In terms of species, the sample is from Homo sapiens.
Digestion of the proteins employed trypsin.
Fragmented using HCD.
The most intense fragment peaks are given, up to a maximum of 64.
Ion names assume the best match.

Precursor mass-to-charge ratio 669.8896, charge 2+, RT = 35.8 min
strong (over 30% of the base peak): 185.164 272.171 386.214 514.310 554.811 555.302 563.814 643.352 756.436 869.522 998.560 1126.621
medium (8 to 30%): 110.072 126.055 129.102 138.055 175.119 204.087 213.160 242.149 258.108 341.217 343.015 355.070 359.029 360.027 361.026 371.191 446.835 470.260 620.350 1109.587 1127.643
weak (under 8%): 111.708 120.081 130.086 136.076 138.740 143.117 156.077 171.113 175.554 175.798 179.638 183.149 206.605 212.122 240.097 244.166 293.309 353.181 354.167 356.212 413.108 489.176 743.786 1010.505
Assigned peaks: 175.119 [y1] | 185.164 [a2] | 213.160 [b2] | 240.097 [int(QE-H2O)] | 242.149 [int(LQ)] | 258.108 [int(QE)] | 272.171 [y2] | 341.217 [b3] | 353.181 [int(LQE-H2O)] | 371.191 [int(LQE)] | 386.214 [y3] | 470.260 [b4] | 514.310 [y4] | 554.811 [y9-H2O^2+] | 555.302 [y9-NH3^2+] | 563.814 [y9^2+] | 620.350 [y10^2+] | 643.352 [y5] | 756.436 [y6] | 869.522 [y7] | 998.560 [y8] | 1109.587 [y9-NH3] | 1126.621 [y9]
Call: VLQEILEKNPR - 0.99
Mods: none | Chemical formula: C59H103N17O18 | Monoisotopic mass: 1337.7667 Da | Mass error: -1.5 ppm | Cleavages seen: 10 of 10 | Source protein: YEATS domain-containing protein 2 (YEATS2, Q9ULM3) | Protein's organism: Homo sapiens | Measured neutral mass: 1337.765 Da